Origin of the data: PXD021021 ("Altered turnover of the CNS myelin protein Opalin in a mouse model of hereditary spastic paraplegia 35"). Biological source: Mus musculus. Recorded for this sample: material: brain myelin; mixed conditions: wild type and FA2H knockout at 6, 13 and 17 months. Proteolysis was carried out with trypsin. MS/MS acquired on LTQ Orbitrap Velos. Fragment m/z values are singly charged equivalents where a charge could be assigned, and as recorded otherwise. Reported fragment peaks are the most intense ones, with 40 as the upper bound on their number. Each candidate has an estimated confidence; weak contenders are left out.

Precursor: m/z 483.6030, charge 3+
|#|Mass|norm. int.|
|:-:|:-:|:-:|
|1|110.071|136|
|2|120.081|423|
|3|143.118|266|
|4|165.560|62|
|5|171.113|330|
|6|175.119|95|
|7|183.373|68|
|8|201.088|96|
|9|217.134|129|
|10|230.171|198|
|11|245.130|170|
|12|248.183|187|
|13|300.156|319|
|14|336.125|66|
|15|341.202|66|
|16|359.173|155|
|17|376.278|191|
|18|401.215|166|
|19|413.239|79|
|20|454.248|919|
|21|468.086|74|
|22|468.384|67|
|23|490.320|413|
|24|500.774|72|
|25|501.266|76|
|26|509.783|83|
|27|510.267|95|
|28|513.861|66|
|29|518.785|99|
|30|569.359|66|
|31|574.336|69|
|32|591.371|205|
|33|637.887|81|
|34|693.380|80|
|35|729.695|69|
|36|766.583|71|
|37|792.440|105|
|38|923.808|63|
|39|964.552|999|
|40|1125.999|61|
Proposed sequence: VAEIPFNSTNK[+229.1629] [0.99]
Modifications: a TMT 6/10/11-plex tag on K11
Chemical formula: C62[13C]4H106N15[15N]O20
Monoisotopic mass: 1447.7874 Da
Explained intensity: 43%
Bonds covered: 7 of 10
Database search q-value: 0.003
Precursor neutral mass: 1447.787 Da
Identified fragments: imm. F (120.08), y2 (490.32), b2 (171.11), b3 (300.16), a2 (143.12), y3 (591.37), whole tag (230.17), y1 (376.28), int(PFN) (359.17), y5 (792.44), y7^2 (518.79), y7-NH3^2 (510.27), y7-H2O^2 (509.78), b4 (413.24), y3-NH3 (574.34)